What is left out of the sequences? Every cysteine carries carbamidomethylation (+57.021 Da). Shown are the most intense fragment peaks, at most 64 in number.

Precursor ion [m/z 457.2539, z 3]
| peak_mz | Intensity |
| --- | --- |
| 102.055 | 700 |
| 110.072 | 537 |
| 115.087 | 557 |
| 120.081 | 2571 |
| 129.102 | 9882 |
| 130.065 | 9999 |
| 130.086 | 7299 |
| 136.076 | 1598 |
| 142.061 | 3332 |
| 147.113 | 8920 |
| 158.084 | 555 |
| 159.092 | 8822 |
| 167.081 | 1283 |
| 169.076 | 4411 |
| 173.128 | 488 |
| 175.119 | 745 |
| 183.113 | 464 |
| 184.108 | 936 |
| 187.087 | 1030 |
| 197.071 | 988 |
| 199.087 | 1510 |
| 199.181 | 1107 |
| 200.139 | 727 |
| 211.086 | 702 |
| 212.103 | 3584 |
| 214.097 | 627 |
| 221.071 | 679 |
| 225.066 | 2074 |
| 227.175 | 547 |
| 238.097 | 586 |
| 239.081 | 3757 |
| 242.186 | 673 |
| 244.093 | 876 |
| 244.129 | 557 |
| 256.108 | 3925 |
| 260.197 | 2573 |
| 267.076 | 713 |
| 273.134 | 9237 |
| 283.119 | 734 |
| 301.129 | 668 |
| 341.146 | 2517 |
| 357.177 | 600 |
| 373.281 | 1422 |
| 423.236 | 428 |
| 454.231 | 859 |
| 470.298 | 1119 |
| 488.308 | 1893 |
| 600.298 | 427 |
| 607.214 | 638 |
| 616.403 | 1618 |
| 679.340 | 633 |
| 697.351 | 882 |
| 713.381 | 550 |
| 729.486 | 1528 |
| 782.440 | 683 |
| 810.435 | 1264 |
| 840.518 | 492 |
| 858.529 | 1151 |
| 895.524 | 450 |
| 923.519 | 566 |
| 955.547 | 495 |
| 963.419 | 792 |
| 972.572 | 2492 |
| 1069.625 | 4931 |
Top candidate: NWPNELKDIIK (prob. 0.99)
Mods: none
Share of listed intensity explained: 61%
Backbone bonds with an ion: 9 of 10
Source protein: non-specific serine/threonine protein kinase (PF3D7_0805700, C0H4R8)
Residues: 1421-1431
Neutral mass: 1368.740 Da
Stretches of unproven order: N1-W2
Annotated peaks: 147.113 = y1+ | 260.197 = y2+ | 373.281 = y3+ | 488.308 = y4+ | 616.403 = y5+ | 729.486 = y6+ | 858.529 = y7+ | 972.572 = y8+ | 1069.625 = y9+ | 301.129 = b2+ | 129.102 = y1-H2O+ | 130.086 = y1-NH3+ | 242.186 = y2-H2O+ | 470.298 = y4-H2O+ | 840.518 = y7-H2O+ | 955.547 = y8-NH3+ | 283.119 = b2-H2O+ | 273.134 = a2+ | 184.108 = int(PN-CO) | 199.181 = int(II-CO) | 212.103 = int(PN) | 227.175 = int(II) | 244.093 = int(NE) | 244.129 = int(KD) | 341.146 = int(PNE) | 357.177 = int(NEL) | 454.231 = int(PNEL) | 697.351 = int(PNELKD) | 102.055 = E immonium | 159.092 = W immonium

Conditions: The sample was sourced from Plasmodium falciparum 3D7. The sample: strain: 3D7; genotype: PfMed31 HA-tagged; treatment: bait: PfMed31-HA. enzyme=trypsin. For these measurements the instrument was Q Exactive.